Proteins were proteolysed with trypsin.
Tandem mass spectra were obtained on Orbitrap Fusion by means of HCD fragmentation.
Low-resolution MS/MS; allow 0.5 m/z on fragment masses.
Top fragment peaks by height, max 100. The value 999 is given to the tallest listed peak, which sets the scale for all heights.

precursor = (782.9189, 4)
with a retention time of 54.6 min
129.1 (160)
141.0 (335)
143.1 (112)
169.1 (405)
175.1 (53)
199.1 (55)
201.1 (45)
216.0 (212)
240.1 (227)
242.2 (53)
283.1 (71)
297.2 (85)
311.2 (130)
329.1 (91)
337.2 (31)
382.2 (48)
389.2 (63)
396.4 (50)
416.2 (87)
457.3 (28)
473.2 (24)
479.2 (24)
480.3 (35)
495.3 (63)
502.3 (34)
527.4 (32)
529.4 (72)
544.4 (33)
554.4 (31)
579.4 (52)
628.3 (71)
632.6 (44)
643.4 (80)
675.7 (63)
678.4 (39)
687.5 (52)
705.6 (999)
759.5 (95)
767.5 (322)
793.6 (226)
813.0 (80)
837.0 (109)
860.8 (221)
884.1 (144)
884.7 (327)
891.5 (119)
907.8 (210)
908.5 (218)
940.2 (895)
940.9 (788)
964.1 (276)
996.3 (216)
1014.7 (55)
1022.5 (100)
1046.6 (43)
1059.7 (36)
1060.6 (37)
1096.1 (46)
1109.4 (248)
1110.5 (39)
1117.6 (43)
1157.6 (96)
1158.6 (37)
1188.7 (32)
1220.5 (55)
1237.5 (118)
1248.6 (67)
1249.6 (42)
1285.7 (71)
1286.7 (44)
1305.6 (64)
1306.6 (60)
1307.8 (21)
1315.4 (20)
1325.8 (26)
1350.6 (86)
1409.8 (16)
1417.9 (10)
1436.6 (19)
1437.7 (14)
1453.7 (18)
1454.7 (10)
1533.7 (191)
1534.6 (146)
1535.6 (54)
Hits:
1) AAPAPAAAAPKAAPTPAK(+42.01)PMGPNDYMVIGLAR - 40%
2) AAPAPAAAAPK(+42.01)AAPTPAKPMGPNDYMVIGLAR - 30%
The doubt is over which residue is modified.
Fragment assignments (top candidate): 175.1 = y1, 416.2 = y4, 529.4 = y5, 628.3 = y6, 759.5 = y7, 1248.6 = y11, 1305.6 = y12, 1436.6 = y13, 1533.7 = y14, 767.5 = y14++, 813.0 = y23+++, 837.0 = y24+++, 860.8 = y25+++, 1325.8 = y26++, 884.1 = y26+++, 907.8 = y27+++, 940.2 = y28+++, 964.1 = y29+++, 996.3 = y30+++, 143.1 = b2, 240.1 = b3, 311.2 = b4, 479.2 = b6, 1059.7 = b13, 940.9 = b21++, 1046.6 = b23++, 283.1 = a4, 1249.6 = y11 iso1, 1306.6 = y12 iso1, 1437.7 = y13 iso1, 1534.6 = y14 iso1